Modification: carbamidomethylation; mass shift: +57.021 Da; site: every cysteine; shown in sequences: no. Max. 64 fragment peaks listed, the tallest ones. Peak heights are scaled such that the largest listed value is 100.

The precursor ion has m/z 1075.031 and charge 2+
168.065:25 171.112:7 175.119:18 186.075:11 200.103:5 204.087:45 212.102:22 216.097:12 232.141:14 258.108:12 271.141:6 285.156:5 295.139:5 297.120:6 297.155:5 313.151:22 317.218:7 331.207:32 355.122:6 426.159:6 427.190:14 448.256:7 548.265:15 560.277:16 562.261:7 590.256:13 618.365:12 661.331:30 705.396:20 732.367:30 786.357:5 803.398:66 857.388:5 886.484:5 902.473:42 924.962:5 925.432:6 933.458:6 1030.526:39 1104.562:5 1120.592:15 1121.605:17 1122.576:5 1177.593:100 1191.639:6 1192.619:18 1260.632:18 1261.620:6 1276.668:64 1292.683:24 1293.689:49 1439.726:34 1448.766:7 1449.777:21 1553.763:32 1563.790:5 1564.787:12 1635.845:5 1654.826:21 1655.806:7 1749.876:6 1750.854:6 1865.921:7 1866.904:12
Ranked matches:
#1 AAQEGGADGVTATN[Deamidated]TVSGLMGLK | medium, 80%
#2 something else | very low, 20%
Measured neutral mass: 2148.047 Da
Ions assigned:
168.065 25 none
171.112 7 none
175.119 18 none
186.075 11 none
200.103 5 none
204.087 45 none
212.102 22 none
216.097 12 none
232.141 14 none
258.108 12 none
271.141 6 b3
285.156 5 none
295.139 5 none
297.120 6 none
297.155 5 none
313.151 22 none
317.218 7 y3
331.207 32 none
355.122 6 none
426.159 6 none
427.190 14 none
448.256 7 y4
548.265 15 none
560.277 16 none
562.261 7 none
590.256 13 none
618.365 12 y6
661.331 30 none
705.396 20 y7
732.367 30 none
786.357 5 none
803.398 66 none
857.388 5 none
886.484 5 none
902.473 42 none
924.962 5 none
925.432 6 none
933.458 6 none
1030.526 39 none
1104.562 5 y11-NH3
1120.592 15 none
1121.605 17 y11
1122.576 5 none
1177.593 100 none
1191.639 6 none
1192.619 18 y12
1260.632 18 none
1261.620 6 none
1276.668 64 y13-NH3
1292.683 24 none
1293.689 49 y13
1439.726 34 none
1448.766 7 none
1449.777 21 y15
1553.763 32 none
1563.790 5 none
1564.787 12 y16
1635.845 5 y17
1654.826 21 none
1655.806 7 none
1749.876 6 y19
1750.854 6 none
1865.921 7 none
1866.904 12 none

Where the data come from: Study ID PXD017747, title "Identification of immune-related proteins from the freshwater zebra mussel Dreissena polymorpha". Species sampled: Dreissena polymorpha. The digest was prepared with trypsin. Measured on Q Exactive HF.